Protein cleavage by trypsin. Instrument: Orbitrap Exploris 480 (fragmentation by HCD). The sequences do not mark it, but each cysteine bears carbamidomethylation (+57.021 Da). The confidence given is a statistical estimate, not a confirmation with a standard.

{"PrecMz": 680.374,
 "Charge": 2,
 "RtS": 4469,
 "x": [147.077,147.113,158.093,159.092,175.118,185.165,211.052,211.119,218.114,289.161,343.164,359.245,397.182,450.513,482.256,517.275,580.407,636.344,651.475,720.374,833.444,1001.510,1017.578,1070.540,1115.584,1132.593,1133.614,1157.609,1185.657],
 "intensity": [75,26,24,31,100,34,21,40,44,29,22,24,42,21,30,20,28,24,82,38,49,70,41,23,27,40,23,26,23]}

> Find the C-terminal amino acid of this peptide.
The residue is arginine (R).

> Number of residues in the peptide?
The peptide is 12 residues long.

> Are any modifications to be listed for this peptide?
No, nothing to report.

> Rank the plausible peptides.
ARDALLTMELAR (confidence 0.99)

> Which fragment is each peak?
158.09 -> y1-17, 175.12 -> y1, 211.12 -> b2-17, 359.25 -> y3, 397.18 -> b4-17, 636.34 -> y11-17^2+, 720.37 -> y6, 833.44 -> y7, 1001.51 -> b9, 1017.58 -> y9, 1115.58 -> y10-17, 1132.59 -> y10

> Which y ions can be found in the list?
y1, y3, y6, y7, y9 and y10.